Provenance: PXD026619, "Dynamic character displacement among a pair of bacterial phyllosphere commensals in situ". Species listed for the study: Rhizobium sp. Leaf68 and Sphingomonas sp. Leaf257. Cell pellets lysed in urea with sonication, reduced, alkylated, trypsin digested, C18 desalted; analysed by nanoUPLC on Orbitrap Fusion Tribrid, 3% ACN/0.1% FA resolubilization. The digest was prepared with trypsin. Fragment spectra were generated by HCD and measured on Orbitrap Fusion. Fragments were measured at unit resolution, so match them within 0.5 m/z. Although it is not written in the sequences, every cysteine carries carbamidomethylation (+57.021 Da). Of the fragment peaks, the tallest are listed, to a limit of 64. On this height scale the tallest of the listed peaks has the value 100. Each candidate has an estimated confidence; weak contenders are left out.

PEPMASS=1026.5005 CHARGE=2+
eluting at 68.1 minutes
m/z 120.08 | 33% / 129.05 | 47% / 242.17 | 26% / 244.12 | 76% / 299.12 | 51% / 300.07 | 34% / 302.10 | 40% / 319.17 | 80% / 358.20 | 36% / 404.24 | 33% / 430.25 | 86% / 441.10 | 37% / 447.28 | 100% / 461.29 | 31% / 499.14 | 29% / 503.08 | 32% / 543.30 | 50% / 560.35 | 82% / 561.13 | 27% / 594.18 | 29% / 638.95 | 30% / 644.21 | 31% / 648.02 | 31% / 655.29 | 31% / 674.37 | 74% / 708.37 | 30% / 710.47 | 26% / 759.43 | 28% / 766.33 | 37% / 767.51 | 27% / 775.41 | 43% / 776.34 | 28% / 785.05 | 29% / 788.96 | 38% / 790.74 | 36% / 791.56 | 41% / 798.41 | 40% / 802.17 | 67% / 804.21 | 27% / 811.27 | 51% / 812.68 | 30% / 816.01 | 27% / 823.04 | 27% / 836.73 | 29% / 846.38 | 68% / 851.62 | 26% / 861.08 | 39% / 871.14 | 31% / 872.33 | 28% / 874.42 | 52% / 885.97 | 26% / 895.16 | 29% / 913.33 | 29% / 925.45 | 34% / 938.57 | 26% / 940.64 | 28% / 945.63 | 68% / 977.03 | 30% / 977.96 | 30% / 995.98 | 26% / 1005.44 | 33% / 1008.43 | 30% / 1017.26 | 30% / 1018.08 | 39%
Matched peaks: 244.12: y2 | 358.20: y3 | 674.37: y6 | 775.41: y7 | 846.38: y8 | 945.63: y9 | 319.17: b2 | 447.28: b3 | 430.25: b3-NH3 | 543.30: b4-NH3 or y5-NH3 | 560.35: y5 or b4 | 1017.26: precursor-H2O++ | 120.08: imm(F) | 776.34: y7 isotope
Candidate sequences:
- [Carbamyl]-FKQLMETGEVATNAMNPK (75%)
Observed mass: 2050.986 Da